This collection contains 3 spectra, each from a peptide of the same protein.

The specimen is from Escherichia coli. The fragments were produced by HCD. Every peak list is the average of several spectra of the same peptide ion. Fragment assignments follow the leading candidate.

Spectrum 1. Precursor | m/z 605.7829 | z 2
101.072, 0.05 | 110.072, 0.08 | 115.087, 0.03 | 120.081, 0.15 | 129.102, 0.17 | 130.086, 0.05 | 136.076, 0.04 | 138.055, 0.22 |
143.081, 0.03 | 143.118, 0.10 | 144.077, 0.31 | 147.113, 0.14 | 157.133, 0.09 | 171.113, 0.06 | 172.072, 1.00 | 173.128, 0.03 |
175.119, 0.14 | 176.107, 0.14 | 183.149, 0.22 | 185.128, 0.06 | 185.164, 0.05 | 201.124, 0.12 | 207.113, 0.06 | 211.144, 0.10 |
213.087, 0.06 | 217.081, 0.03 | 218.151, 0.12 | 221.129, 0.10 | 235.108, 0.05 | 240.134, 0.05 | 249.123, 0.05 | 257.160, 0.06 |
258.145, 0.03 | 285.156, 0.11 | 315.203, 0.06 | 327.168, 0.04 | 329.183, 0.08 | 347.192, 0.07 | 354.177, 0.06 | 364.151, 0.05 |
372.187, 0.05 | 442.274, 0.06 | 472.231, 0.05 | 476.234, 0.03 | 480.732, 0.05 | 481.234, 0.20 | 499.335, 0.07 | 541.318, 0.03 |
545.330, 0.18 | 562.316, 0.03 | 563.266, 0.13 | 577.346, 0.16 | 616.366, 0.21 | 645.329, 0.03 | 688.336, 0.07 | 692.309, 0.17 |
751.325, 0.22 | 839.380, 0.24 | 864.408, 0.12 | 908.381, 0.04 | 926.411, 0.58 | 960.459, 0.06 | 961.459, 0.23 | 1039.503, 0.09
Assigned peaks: y1 at 147.11, y2 at 218.15, y3 at 347.19, y4 at 476.23, y5 at 563.27, y6 at 692.31, y7 at 839.38, y8 at 926.41, y9 at 1039.50, b2 at 172.07, b3 at 285.16, b4 at 372.19, y1-18 at 129.10, y1-17 at 130.09, y2-17 at 201.12, y3-18 at 329.18, b4-18 at 354.18, a2 at 144.08, a3 at 257.16, GI-28 internal at 143.12, GI internal at 171.11, SF-28 internal at 207.11, ES internal at 217.08, SF internal at 235.11, GIS-18 internal at 240.13, GIS internal at 258.15, SFE internal at 364.15, immonium F at 120.08
Match: [Carbamidomethyl]-GGISFESEEAK (very high, 99%)

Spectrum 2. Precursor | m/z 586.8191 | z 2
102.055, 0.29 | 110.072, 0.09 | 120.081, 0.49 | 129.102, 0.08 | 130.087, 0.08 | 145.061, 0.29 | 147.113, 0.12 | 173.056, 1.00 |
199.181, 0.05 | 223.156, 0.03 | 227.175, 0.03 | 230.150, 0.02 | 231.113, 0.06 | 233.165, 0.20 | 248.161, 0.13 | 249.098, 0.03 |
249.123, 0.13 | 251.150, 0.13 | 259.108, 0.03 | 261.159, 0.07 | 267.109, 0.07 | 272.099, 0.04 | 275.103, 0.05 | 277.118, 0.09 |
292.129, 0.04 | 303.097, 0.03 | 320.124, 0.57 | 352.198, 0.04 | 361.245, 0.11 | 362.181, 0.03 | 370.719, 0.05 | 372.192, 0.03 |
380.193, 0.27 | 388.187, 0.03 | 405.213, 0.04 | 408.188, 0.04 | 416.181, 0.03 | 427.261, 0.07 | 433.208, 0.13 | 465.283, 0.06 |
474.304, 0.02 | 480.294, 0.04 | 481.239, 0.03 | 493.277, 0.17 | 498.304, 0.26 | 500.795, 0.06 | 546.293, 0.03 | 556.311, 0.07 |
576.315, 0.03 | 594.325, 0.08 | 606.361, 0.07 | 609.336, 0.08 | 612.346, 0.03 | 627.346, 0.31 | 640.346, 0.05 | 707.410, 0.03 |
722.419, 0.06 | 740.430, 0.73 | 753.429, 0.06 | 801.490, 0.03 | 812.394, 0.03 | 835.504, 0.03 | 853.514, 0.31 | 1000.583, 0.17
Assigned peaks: y1 at 147.11, y2 at 248.16, y3 at 361.25, y4 at 498.30, y5 at 627.35, y6 at 740.43, y6^2 at 370.72, y7 at 853.51, y7^2 at 427.26, y8 at 1000.58, y8^2 at 500.80, b1 at 173.06, b2 at 320.12, b3 at 433.21, b4 at 546.29, b6 at 812.39, y1-18 at 129.10, y1-17 at 130.09, y2-18 at 230.15, y4-18 at 480.29, y5-18 at 609.34, y6-18 at 722.42, y7-18 at 835.50, a1 at 145.06, a2 at 292.13, a3 at 405.21, IL-28 internal at 199.18, HL-28 internal at 223.16, IL internal at 227.18, FI-28 internal at 233.17, EH-18 internal at 249.10, HL internal at 251.15, FI internal at 261.16, EH internal at 267.11, HLT internal at 352.20, LEH-18 internal at 362.18, LEH internal at 380.19, EHLT internal at 481.24, ILEH internal at 493.28, immonium E at 102.06, immonium H at 110.07, immonium F at 120.08
Match: [Carbamyl]-EFILEHLTK (very high, 99%)

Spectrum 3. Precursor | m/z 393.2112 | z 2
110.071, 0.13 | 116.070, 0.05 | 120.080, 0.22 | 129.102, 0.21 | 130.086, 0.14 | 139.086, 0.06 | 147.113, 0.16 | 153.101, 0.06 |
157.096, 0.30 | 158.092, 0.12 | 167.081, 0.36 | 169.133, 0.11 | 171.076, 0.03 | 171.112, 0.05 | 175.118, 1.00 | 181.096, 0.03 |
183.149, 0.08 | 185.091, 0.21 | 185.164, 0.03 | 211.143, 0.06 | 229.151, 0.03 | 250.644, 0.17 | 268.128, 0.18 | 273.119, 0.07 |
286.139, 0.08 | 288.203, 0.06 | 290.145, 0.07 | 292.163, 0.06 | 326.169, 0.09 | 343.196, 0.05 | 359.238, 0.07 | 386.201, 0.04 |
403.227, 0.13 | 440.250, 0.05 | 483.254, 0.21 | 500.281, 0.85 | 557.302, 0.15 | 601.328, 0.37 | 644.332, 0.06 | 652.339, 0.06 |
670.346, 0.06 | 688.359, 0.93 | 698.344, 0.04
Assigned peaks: y1 at 175.12, y2 at 290.15, y3 at 403.23, y4 at 500.28, y4^2 at 250.64, y5 at 601.33, y6 at 688.36, b2 at 185.09, b3 at 286.14, y1-17 at 158.09, y2-17 at 273.12, y3-17 at 386.20, y4-17 at 483.25, y5-18^2 at 292.16, y6-18 at 670.35, b2-18 at 167.08, b3-18 at 268.13, a2 at 157.10, PL-28 internal at 183.15, PL internal at 211.14, PLD internal at 326.17
Match: PSTPLDR (very high, 99%)

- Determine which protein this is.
  Ribonuclease R (rnr, P21499).

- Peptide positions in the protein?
  EFILEHLTK (22-30), PSTPLDR (308-314), GGISFESEEAK (425-435).

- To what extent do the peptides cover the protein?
  In residues: 27 of 813, or 3%.